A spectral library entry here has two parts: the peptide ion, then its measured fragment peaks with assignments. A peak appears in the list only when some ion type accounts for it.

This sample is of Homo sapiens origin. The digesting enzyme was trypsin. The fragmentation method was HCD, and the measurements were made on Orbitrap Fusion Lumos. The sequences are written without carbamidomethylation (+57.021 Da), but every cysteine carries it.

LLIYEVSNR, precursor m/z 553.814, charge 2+
<pre>
• 136.075 [7] immonium Y
• 175.118 [11] y1
• 199.180 [70] a2
• 227.174 [66] b2
• 340.258 [18] b3
• 359.167 [6] y3-NH3
• 376.193 [11] y3
• 440.728 [20] y7(2+)
• 475.260 [21] y4
• 604.302 [37] y5
• 767.364 [100] y6
• 880.446 [76] y7
• 993.530 [6] y8
</pre>
Confidence: 99%